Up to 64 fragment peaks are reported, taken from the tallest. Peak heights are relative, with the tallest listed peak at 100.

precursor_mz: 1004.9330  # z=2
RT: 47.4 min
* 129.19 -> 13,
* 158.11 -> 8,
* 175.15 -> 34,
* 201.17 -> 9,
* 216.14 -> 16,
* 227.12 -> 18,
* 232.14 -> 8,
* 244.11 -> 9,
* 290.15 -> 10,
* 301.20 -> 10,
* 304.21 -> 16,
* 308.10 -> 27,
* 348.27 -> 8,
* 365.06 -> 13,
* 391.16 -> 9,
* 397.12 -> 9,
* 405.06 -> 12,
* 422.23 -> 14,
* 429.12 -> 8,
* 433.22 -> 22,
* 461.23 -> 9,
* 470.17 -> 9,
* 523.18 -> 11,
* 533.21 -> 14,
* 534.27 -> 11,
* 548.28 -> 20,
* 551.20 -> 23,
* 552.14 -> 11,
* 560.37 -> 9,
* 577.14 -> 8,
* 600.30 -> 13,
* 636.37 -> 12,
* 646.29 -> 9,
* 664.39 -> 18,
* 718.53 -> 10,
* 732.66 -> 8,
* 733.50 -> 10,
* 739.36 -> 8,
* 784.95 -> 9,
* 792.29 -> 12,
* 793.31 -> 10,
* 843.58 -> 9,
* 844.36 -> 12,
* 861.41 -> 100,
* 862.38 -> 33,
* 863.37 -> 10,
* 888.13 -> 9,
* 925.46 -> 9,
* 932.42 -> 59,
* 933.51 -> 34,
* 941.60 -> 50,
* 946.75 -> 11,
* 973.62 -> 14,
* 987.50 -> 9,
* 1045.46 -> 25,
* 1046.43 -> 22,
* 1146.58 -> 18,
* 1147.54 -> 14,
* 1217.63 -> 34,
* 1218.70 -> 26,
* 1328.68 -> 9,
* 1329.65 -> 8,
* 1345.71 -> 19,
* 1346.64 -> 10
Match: C(cam)M(ox)GGEIQATLAPTDDEER
Match probability: 99%
Chemical formula: C79H129N23O34S2 | Theoretical neutral mass: 2007.8514 Da | Mass error: +0.0 ppm | Intensity explained: 63% | Cleavages seen: 14 of 17 | Protein: Fructose-1,6-bisphosphatase (glpX, I7FJN7) | Observed mass: 2007.851 Da | Residues whose order the peaks leave open: C1-M2, P12-D14
Assignments:
* 129.19 -> 13 ?,
* 158.11 -> 8 y1-NH3,
* 175.15 -> 34 y1,
* 201.17 -> 9 ?,
* 216.14 -> 16 ?,
* 227.12 -> 18 ?,
* 232.14 -> 8 ?,
* 244.11 -> 9 ?,
* 290.15 -> 10 b2-H2O,
* 301.20 -> 10 ?,
* 304.21 -> 16 y2,
* 308.10 -> 27 b2,
* 348.27 -> 8 ?,
* 365.06 -> 13 b3,
* 391.16 -> 9 ?,
* 397.12 -> 9 ?,
* 405.06 -> 12 ?,
* 422.23 -> 14 b4,
* 429.12 -> 8 ?,
* 433.22 -> 22 y3,
* 461.23 -> 9 ?,
* 470.17 -> 9 ?,
* 523.18 -> 11 a5,
* 533.21 -> 14 b5-H2O,
* 534.27 -> 11 ?,
* 548.28 -> 20 y4,
* 551.20 -> 23 b5,
* 552.14 -> 11 b5 13C,
* 560.37 -> 9 ?,
* 577.14 -> 8 ?,
* 600.30 -> 13 ?,
* 636.37 -> 12 a6,
* 646.29 -> 9 b6-H2O or y5-NH3,
* 664.39 -> 18 b6 or y12-H2O++,
* 718.53 -> 10 ?,
* 732.66 -> 8 ?,
* 733.50 -> 10 ?,
* 739.36 -> 8 ?,
* 784.95 -> 9 ?,
* 792.29 -> 12 b7,
* 793.31 -> 10 ?,
* 843.58 -> 9 ?,
* 844.36 -> 12 y7-NH3,
* 861.41 -> 100 y7,
* 862.38 -> 33 y7 13C,
* 863.37 -> 10 b8,
* 888.13 -> 9 ?,
* 925.46 -> 9 ?,
* 932.42 -> 59 y8,
* 933.51 -> 34 y8 13C,
* 941.60 -> 50 ?,
* 946.75 -> 11 ?,
* 973.62 -> 14 ?,
* 987.50 -> 9 ?,
* 1045.46 -> 25 y9,
* 1046.43 -> 22 ?,
* 1146.58 -> 18 y10,
* 1147.54 -> 14 y10 13C,
* 1217.63 -> 34 y11,
* 1218.70 -> 26 y11 13C,
* 1328.68 -> 9 b13-H2O or y12-NH3,
* 1329.65 -> 8 ?,
* 1345.71 -> 19 y12,
* 1346.64 -> 10 ?

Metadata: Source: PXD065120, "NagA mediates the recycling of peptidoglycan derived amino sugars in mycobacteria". The analysed material came from Mycolicibacterium smegmatis. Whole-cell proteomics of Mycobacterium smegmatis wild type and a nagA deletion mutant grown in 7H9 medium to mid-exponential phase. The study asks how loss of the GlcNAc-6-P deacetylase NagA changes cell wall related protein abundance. Sample details: material: whole cells; medium: Middlebrook 7H9; time: mid-exponential phase (OD600 0.8); genotype: nagA deletion mutant. The proteins had been digested by trypsin. Instrument of acquisition: Orbitrap Fusion. Fragment tolerance: 0.5 m/z.